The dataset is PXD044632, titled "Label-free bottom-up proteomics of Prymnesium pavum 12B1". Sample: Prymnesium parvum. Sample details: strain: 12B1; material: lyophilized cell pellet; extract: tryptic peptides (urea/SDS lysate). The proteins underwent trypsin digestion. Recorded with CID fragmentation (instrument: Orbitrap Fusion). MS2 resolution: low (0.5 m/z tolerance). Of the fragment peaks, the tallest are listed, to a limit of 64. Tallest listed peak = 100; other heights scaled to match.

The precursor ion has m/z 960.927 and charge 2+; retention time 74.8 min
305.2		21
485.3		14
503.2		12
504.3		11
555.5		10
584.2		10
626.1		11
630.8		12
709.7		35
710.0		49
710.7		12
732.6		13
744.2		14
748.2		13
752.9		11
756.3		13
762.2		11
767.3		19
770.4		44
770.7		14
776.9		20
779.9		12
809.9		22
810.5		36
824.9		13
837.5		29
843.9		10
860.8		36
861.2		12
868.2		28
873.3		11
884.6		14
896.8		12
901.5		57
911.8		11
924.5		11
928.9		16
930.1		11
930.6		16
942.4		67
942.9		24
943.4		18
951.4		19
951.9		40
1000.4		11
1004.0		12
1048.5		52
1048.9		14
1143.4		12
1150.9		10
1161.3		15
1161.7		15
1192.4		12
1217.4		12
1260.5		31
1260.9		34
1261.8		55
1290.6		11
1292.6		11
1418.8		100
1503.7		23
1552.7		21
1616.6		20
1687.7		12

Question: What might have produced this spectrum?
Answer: ANSDDPC[Carbamidomethyl]LFMSQHLASK
Confidence: 99%

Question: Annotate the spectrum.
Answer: y3 at 305.2; y7 at 770.4; y8 at 901.5; y9 at 1048.5; y10 at 1161.7; y12 at 1418.8; y12^2 at 710.0; y13^2 at 767.3; y14^2 at 824.9; b5 at 503.2; b8 at 873.3; b13 at 1503.7; b14 at 1616.6; b15 at 1687.7; b5-H2O at 485.3; parent-H2O^2 at 951.9

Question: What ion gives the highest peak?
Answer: The signal at m/z 1418.8 is annotated y12: the last 12 residues (PCLFMSQHLASK), charge 1+.

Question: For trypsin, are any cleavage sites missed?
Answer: The peptide contains none.

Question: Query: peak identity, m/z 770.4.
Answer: Identity of m/z 770.4: y7 - the last 7 residues (SQHLASK), charge 1+.